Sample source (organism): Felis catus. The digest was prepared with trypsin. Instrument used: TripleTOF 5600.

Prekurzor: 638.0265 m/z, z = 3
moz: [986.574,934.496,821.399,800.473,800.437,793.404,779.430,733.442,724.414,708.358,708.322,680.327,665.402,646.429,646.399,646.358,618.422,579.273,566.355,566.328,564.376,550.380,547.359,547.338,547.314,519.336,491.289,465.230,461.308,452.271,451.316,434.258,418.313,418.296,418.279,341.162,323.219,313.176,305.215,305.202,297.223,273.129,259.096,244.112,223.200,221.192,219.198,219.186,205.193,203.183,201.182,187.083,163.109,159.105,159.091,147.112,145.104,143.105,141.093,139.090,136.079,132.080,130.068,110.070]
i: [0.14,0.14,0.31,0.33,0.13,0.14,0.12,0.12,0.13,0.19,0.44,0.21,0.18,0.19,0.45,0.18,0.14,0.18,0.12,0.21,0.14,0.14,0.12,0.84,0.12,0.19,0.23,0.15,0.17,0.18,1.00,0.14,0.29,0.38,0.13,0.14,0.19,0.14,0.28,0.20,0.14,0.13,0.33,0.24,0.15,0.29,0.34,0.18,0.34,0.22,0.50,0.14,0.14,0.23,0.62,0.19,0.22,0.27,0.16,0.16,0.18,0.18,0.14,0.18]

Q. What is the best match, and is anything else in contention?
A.
1. [+304.2054]-IEVPGWFNDVK[+304.2054], firm

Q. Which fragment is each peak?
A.
  451.316 y1 +K[+304.2054]
  550.380 y2 +V
  665.402 y3 +D
  418.296 b1 +[+304.2054]-I
  547.338 b2 +E
  646.399 b3 +V
  800.473 b5 +PG
  986.574 b6 +W
  519.336 a2
  618.422 a3
  159.091 immonium W

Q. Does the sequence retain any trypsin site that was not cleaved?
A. Zero missed sites.

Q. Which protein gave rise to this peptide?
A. Ig-like domain-containing protein (TIMD4, A0ABI7WTP5), residues 113 to 123.